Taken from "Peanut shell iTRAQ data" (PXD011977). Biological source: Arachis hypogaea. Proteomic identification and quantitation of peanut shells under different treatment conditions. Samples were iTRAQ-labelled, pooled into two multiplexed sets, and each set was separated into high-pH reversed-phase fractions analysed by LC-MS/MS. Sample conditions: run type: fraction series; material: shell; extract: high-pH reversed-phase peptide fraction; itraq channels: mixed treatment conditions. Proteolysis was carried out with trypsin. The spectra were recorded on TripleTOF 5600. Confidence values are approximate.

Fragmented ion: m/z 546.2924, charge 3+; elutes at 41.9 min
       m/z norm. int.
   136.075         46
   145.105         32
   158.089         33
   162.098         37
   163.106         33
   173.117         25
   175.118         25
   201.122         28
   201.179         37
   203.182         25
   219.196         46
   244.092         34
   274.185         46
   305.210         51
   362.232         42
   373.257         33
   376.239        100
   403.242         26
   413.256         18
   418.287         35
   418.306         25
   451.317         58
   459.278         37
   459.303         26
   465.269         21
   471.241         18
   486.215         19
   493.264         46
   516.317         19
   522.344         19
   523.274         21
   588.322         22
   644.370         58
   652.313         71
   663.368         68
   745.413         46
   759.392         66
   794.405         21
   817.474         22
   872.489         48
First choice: [iTRAQ8plex]-AM[Oxidation]ELIDQLEVR
Probability correct: 0.99
Other contenders: nothing close
Modified residues: an iTRAQ 8-plex tag on the N-terminus and oxidation on M2
Theoretical neutral mass: 1635.8809 Da
Precursor mass error: -15.6 ppm
Intensity explained: 48%
Backbone bonds with an ion: 10 of 10
Stretches of unproven order: none
Matched peaks:
b1 376.239
b3 652.313
y6 759.392
y5 644.370
intact tag 305.210
y7 872.489
y2 274.185
y8(2+) 493.264
b2-CH4SO 459.278
y1-NH3 158.089
y3 403.242
y1 175.118
b3-CH4SO 588.322
b2 523.274
y4 516.317
int DQLE 486.215
int ELID 471.241